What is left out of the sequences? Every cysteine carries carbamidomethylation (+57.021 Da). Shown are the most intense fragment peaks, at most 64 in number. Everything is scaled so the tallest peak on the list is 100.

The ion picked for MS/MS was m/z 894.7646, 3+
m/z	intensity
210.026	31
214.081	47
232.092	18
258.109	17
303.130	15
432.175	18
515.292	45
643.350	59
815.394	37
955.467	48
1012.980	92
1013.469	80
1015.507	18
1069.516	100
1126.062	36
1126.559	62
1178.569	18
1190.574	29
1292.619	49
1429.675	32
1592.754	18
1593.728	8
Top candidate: SSGAELLDAFVYHNYSIGDQPGSVR
Match confidence: 99%
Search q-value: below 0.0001 | Residues whose order the peaks leave open: S1-G3, A9-V11, S16-I17, G18-D19, P21-R25
Identified fragments: 214.08: b3-H2O, 232.09: b3, 258.11: int. GAE, 303.13: b4, 432.18: b5, 515.29: y5, 643.35: y6, 815.39: y8, 955.47: y17++, 1012.98: y18++, 1015.51: y10, 1069.52: y19++, 1126.06: y20++, 1126.56: y20++ isotope, 1178.57: y11, 1190.57: y21++, 1292.62: y12, 1429.68: y13, 1592.75: y14

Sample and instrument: The sample is from Pseudomonas putida KT2440. The protease used was trypsin. MS used: LTQ Orbitrap XL.